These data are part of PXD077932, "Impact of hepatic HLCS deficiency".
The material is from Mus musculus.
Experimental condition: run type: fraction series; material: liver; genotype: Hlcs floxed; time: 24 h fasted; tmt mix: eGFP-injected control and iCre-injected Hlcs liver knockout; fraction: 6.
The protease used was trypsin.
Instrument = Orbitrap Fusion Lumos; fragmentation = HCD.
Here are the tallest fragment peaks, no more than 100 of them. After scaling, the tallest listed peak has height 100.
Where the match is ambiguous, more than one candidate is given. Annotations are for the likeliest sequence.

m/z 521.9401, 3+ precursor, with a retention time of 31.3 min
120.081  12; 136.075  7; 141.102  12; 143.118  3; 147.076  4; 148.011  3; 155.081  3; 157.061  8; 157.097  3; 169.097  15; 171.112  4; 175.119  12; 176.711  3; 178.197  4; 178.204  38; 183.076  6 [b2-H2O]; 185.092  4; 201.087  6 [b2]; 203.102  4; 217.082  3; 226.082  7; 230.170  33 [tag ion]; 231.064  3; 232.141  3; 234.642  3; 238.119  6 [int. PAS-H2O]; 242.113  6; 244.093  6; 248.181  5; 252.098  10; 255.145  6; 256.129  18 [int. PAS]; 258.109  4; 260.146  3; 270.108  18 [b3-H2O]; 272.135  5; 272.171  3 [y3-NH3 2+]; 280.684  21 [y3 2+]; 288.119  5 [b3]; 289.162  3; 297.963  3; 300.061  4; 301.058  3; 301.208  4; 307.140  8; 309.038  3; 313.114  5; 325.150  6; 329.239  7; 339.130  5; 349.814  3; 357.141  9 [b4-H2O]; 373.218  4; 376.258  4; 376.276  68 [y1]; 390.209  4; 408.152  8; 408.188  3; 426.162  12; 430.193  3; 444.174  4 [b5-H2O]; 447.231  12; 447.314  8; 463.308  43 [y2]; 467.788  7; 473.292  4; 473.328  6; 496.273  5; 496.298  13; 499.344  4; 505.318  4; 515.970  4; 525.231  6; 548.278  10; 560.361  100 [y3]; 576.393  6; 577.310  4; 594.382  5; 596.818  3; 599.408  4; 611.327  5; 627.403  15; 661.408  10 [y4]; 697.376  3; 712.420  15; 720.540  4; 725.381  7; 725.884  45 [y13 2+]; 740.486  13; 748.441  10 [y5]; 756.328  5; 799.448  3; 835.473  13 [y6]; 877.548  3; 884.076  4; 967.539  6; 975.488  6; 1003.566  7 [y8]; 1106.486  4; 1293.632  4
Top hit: [Acetyl]-ASSSSVPASSTPSK[TMT6plex] (confidence 99%)
Mods: acetylation on the N-terminus and a TMT 6/10/11-plex tag on K14; Molecular formula: C62[13C]4H111N16[15N]O26; Calculated monoisotopic mass: 1562.7991 Da; Intensity explained: 46%; Backbone bonds with an ion: 10 of 13; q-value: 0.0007; Measured neutral mass: 1562.798 Da